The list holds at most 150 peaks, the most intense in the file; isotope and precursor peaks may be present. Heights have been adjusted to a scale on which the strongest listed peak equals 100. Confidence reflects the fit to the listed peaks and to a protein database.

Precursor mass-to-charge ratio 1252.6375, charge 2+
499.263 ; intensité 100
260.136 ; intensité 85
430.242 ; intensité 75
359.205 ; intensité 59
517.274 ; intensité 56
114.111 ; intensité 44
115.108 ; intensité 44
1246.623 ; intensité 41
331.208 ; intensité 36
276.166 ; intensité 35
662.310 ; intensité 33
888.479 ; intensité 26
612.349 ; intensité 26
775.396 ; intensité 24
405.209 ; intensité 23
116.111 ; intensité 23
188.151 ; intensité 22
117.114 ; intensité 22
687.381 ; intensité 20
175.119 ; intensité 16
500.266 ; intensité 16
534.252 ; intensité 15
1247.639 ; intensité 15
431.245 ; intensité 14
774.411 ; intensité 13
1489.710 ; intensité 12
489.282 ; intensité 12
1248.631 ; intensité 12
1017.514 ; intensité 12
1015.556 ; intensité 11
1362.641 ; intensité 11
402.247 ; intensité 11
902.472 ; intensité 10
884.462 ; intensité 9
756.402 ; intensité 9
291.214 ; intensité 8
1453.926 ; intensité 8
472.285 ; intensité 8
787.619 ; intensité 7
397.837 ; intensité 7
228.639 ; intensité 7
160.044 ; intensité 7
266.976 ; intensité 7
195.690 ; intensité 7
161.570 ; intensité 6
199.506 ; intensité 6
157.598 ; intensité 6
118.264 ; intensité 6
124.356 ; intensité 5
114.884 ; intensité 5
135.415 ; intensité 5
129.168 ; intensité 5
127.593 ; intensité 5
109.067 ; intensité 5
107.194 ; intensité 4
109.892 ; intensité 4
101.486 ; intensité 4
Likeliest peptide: (itraq4)-DVASLGSQLQDTQELLQEETR
Certainty: 99%
Lower-ranked matches: none found
Modified residues: an iTRAQ 4-plex tag on the N-terminus
Explained intensity: 83%
Precursor neutral mass: 2503.260 Da
Peak assignments:
mz,ion
175.119,y1
276.166,y2
405.209,y3
534.252,y4
662.310,y5
775.396,y6
888.479,y7
1017.514,y8
1246.623,y10
1489.710,y12
260.136,b1
359.205,b2
430.242,b3
517.274,b4
687.381,b6
774.411,b7
902.472,b8
1015.556,b9
499.263,b4-H2O
612.349,b5-H2O
756.402,b7-H2O
884.462,b8-H2O
331.208,a2
402.247,a3
489.282,a4
114.111,reporter ion
115.108,reporter ion
116.111,reporter ion
117.114,reporter ion
431.245,b3+i
500.266,b4-H2O+i

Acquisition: The sample was obtained from Mus musculus. Sample details: material: sperm; itraq mix: Cmtm4 knockout and wild type. For digestion, trypsin was used. The spectra were recorded on Q Exactive.